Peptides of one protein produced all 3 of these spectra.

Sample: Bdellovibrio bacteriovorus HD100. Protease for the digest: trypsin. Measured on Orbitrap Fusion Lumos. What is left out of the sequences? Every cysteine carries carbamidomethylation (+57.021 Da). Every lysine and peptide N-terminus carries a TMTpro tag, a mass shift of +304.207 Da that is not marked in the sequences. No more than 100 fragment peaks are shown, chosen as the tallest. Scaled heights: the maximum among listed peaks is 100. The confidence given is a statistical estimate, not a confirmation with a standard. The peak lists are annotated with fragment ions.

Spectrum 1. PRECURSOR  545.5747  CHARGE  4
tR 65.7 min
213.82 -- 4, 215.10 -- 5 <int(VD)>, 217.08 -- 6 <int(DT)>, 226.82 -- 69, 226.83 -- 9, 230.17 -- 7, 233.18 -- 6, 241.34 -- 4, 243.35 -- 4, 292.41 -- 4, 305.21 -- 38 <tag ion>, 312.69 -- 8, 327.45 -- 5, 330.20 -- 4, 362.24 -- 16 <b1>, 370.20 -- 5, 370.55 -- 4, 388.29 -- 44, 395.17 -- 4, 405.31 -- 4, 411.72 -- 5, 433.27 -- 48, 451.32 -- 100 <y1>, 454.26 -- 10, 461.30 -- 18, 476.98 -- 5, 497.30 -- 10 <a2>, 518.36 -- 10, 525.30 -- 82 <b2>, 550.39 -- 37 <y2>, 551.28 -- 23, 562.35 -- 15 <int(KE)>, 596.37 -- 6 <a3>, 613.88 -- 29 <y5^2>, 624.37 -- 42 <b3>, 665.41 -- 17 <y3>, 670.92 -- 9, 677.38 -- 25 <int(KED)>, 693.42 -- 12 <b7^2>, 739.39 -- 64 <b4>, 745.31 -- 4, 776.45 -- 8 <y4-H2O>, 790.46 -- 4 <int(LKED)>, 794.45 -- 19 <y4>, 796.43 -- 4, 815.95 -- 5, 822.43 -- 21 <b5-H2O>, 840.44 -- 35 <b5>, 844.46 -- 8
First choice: GYVDTLKEDVK
Confidence: secure
Close rivals: none

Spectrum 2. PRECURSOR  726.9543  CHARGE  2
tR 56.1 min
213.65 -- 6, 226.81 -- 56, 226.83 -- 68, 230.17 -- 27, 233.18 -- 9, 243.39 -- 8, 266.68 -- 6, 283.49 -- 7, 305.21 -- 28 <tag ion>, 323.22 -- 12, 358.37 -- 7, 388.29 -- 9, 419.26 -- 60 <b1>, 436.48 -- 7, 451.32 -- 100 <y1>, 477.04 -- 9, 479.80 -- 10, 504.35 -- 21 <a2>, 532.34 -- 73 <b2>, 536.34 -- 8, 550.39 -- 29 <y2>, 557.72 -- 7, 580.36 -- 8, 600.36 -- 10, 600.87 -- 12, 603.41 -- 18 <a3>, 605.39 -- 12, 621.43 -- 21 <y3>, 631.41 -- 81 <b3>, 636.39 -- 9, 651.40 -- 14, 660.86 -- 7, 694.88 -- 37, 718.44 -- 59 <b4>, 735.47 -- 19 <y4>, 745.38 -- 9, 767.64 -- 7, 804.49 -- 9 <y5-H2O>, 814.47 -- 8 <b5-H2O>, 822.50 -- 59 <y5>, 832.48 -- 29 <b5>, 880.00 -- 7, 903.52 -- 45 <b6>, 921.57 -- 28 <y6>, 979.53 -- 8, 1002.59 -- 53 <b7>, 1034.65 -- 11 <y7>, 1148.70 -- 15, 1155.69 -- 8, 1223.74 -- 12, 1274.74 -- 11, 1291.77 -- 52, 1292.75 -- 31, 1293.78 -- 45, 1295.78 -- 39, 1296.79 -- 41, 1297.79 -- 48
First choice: NLVSNAVK
Confidence: secure
Close rivals: none

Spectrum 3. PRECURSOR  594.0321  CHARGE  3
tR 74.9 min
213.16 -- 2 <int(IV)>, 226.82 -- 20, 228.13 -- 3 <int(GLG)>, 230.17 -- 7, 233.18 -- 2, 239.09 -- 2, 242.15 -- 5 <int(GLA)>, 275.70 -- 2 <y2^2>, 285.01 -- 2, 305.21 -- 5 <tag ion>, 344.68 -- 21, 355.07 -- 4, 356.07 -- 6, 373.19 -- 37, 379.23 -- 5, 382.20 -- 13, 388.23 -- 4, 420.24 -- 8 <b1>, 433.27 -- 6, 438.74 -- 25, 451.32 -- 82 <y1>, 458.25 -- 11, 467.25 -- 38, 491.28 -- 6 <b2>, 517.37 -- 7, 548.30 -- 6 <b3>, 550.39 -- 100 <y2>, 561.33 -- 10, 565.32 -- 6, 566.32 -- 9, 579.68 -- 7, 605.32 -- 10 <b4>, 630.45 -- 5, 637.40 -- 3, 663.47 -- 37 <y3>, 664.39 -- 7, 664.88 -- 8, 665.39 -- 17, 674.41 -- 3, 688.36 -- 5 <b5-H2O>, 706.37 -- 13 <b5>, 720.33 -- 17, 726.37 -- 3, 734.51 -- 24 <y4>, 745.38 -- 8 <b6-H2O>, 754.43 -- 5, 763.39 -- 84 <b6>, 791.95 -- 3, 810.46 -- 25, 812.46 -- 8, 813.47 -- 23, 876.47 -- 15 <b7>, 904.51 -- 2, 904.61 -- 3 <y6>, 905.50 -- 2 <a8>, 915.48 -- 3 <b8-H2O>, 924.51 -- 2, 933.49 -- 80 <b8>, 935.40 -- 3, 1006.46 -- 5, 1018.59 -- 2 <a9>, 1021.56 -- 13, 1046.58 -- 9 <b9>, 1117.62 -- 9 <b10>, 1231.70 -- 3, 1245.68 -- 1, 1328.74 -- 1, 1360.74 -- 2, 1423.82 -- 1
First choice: DAGGTGLGLAIVK
Confidence: secure
Close rivals: none

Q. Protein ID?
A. histidine kinase (phoR, Q6MP47).

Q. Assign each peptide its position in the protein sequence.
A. GYVDTLKEDVK (273-283), NLVSNAVK (375-382), DAGGTGLGLAIVK (435-447).

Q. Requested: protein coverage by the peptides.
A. Covered: 32 of 477 residues = 7%.